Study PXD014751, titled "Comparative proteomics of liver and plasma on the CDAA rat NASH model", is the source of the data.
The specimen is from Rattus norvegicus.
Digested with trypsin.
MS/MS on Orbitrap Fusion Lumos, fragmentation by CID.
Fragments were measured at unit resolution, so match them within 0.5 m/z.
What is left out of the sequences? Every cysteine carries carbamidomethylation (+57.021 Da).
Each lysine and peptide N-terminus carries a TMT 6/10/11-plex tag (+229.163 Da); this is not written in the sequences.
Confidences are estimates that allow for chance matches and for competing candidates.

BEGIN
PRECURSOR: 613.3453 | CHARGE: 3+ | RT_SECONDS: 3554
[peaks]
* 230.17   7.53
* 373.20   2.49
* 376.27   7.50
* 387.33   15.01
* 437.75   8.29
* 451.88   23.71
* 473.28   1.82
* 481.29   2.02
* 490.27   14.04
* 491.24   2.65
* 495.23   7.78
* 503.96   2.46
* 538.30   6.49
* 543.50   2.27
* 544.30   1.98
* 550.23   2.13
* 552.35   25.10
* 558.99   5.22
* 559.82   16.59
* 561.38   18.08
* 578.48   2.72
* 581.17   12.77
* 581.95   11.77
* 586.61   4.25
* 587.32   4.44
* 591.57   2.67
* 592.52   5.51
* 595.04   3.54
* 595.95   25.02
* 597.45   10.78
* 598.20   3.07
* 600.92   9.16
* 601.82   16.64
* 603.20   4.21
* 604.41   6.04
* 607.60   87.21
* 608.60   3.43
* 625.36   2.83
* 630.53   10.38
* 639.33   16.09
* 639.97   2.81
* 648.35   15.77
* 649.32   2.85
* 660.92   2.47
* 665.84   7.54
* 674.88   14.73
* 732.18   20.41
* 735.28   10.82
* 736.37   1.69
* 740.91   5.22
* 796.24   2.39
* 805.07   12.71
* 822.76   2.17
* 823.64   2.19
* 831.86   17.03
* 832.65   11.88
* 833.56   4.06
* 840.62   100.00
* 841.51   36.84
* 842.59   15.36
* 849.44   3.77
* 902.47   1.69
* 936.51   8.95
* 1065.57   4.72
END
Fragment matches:
* 376.27 = y1 +K
* 490.27 = y2 +N
* 561.38 = y3 +A
* 648.35 = y4 +S
* 735.28 = y5 +S
* 849.44 = y6 +N
* 936.51 = y7 +S
* 1065.57 = y8 +E
* 387.33 = b3^2 +KGE
* 902.47 = b4 +E
* 451.88 = b4^2
* 495.23 = b5^2 +S
* 552.35 = b6^2 +N
* 595.95 = b7^2 +S
* 639.33 = b8^2 +S
* 674.88 = b9^2 +A
* 732.18 = b10^2 +N
* 630.53 = b8-H2O^2 or y4-H2O
* 607.60 = precursor-H2O^3
* 491.24 = y2 iso1
* 649.32 = y4 iso1
* 736.37 = y5 iso1
Likeliest peptide: KGEESNSSANK
ID confidence: 99%
Modifications: only the fixed ones | Elemental formula: C68[13C]12H135N18[15N]3O27 | Calculated monoisotopic mass: 1837.0150 Da | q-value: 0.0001 | Protein's organism: Rattus norvegicus | Residues the ladder does not order: K1-E3